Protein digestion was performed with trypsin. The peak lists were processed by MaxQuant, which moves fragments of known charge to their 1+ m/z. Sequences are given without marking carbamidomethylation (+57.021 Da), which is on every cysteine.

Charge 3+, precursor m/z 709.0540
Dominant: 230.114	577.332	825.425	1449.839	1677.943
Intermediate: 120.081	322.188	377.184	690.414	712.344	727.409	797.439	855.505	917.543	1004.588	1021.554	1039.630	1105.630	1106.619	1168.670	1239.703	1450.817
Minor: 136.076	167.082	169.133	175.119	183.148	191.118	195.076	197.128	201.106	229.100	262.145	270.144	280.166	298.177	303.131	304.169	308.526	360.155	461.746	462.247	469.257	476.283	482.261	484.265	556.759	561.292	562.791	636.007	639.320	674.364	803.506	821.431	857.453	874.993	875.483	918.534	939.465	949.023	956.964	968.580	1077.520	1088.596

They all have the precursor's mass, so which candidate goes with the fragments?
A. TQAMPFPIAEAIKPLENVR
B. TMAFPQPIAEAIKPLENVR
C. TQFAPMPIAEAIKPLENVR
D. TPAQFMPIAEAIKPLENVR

C - TQFAPMPIAEAIKPLENVR.

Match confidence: firm, 99%
Ion assignments:
* 175.119 = y1
* 727.409 = y6
* 855.505 = y7
* 968.580 = y8
* 1039.630 = y9
* 1168.670 = y10
* 1239.703 = y11
* 1449.839 = y13
* 1677.943 = y15
* 874.993 = y16(2+)
* 230.114 = b2
* 377.184 = b3
* 476.283 = y8-17(2+)
* 360.155 = b3-17
* 939.465 = b9-18
* 201.106 = internal PM-28
* 229.100 = internal PM
* 482.261 = internal PIAEA
* 639.320 = internal PMPIAE
* 120.081 = imm(F)